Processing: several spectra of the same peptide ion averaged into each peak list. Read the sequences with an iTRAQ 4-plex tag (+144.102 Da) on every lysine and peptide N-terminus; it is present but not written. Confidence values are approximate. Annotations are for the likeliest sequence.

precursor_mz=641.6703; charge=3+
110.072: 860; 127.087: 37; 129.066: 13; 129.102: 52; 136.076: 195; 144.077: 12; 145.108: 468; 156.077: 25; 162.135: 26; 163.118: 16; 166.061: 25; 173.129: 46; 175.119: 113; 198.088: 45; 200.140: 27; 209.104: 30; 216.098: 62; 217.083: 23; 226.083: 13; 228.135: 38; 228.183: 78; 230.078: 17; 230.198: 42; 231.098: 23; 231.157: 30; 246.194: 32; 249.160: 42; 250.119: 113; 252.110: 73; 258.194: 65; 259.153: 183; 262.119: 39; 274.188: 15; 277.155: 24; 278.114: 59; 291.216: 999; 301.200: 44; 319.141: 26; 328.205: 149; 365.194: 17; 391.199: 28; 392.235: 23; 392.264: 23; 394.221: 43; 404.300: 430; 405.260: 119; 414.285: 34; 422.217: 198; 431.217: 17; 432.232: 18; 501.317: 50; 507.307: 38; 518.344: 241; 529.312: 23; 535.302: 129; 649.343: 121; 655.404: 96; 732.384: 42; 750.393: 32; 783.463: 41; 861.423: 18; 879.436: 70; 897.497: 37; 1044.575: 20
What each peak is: 110.072 -> Imm-H; 129.066 -> internal GA; 136.076 -> Imm-Y; 145.108 -> whole tag; 198.088 -> internal NT-H2O; 200.140 -> internal IN-CO; 209.104 -> internal AH; 216.098 -> internal NT; 228.135 -> internal IN; 231.098 -> internal TE; 231.157 -> a1; 249.160 -> internal YI-CO; 252.110 -> internal HN; 259.153 -> b1; 262.119 -> internal FN; 274.188 -> y1-NH3; 277.155 -> internal YI; 291.216 -> y1; 319.141 -> internal FNG; 328.205 -> y4²⁺; 365.194 -> internal HNL; 391.199 -> internal YIN; 392.235 -> y6²⁺; 394.221 -> a2; 404.300 -> y2; 422.217 -> b2; 501.317 -> y3-NH3; 507.307 -> a3; 518.344 -> y3; 535.302 -> b3; 649.343 -> b4; 655.404 -> y4; 732.384 -> b5-H2O; 750.393 -> b5; 783.463 -> y6; 861.423 -> b6-H2O; 879.436 -> b6; 1044.575 -> y8
Best hit: NYINTEFNGAHNLK
ID confidence: confident, 99%
Modifications: only the fixed ones
Intensity explained: 82%
Order not shown by the fragments: F7-N8, G9-A10

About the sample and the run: The sample derives from Plasmodium falciparum. Frag. method: HCD.